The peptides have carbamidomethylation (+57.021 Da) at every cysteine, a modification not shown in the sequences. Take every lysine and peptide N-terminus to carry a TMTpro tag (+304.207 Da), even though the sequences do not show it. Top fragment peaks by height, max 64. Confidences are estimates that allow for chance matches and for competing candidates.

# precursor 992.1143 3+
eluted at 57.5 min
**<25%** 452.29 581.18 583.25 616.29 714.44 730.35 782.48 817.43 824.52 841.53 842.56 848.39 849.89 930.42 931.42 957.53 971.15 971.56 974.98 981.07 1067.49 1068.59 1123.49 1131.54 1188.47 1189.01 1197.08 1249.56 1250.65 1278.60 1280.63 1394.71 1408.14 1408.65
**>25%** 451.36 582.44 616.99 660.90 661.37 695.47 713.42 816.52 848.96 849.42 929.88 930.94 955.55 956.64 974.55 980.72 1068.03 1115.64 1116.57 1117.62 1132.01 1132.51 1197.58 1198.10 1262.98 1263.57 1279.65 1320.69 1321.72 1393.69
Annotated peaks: 451.36 y1 +K, 582.44 y2 +M, 713.42 y3 +M, 841.53 y4 +Q, 955.55 y5 +N, 1115.64 y6 +C, 1278.60 y7 +Y, 1393.69 y8 +N[Deamidated], 816.52 b4, 1249.56 b9, 1320.69 b10 +A, 660.90 b10++, 848.96 b14++, 930.42 b15++ +Y, 1067.49 b17++ +CN, 1131.54 b18++ +Q, 1197.08 b19++ +M, 1262.98 b20++ +M, 824.52 y4-NH3, 782.48 b13-H2O++, 695.47 y3-H2O or b11-H2O++, 583.25 y2 isotope, 714.44 y3 isotope, 817.43 b4 isotope, 1116.57 y6 isotope, 1250.65 b9 isotope, 1394.71 y8 isotope
Possible identities:
- QHMDSSTSAASSSN[Deamidated]YCNQMMK [favoured]
- QHMDSSTSAASSSNYCN[Deamidated]QMMK [outside chance]
Protein match: Ribonuclease pancreatic (RNASE1, P61823); Residues: 37-57; Species: Bos taurus

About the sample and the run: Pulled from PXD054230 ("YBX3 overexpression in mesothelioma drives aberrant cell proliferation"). The analysed material came from Homo sapiens. Enzymatic digestion was performed using trypsin. Mass spectrometer Orbitrap Fusion Lumos, fragmentation CID. The fragment scans are low resolution (about ±0.5 m/z).